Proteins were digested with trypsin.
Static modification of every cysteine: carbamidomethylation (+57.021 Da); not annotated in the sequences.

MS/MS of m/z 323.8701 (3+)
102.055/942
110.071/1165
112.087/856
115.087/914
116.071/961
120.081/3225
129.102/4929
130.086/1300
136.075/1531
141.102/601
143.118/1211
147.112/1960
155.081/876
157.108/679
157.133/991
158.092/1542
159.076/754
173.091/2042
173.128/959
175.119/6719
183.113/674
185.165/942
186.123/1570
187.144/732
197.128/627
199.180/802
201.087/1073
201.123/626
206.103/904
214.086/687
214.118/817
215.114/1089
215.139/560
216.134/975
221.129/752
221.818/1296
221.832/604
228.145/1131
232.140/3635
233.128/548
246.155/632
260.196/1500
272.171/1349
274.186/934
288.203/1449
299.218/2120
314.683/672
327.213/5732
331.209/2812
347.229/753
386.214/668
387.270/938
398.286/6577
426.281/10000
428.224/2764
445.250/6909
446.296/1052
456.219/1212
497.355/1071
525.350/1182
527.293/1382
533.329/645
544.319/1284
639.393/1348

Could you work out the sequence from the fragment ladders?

Precursor: m/z 323.8701; charge: 3+; neutral mass: 968.588 Da.

With water plus a proton (19.018) as the starting point, the y ladder from the C-terminus reads:
y1 175.119: +156.101 = R
y2 232.140: +57.021 = G
y3 331.209: +99.069 = V
y4 445.250: +114.041 = N
y5 544.319: +99.069 = V
Last y ion to whole peptide (MH+): 425.28 = residues not identified by this step

We read the b series from the N-terminus, starting from a proton (1.007):
b2 228.145: +227.138 = a gap that could be A + R, or L/I + N, or Q + V
b3 327.213: +99.068 = V
b4 426.281: +99.068 = V
b5 525.350: +99.069 = V
b6 639.393: +114.043 = N
From the end of the b ladder to the whole peptide (MH+, less water): 312.19 = perhaps R + R

Putting the steps together: <gap 227.138>VVVNVGR. This is not a full sequence.

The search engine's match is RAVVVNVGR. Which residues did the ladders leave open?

The gap of 227.138 is RA, calculated 227.138.
Its calculated mass is 968.588 Da, and the precursor gives 968.588.

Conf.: confident
Annotation: 112.087 -> R-NH3 immonium, 157.108 -> y1-H2O, 158.092 -> y1-NH3, 175.119 -> y1, 186.123 -> VN-CO internal, 214.118 -> VN internal, 215.114 -> y2-NH3, 228.145 -> b2, 232.140 -> y2, 299.218 -> a3, 327.213 -> b3, 331.209 -> y3, 398.286 -> a4, 426.281 -> b4, 428.224 -> y4-NH3, 445.250 -> y4, 497.355 -> a5, 525.350 -> b5, 527.293 -> y5-NH3, 544.319 -> y5, 639.393 -> b6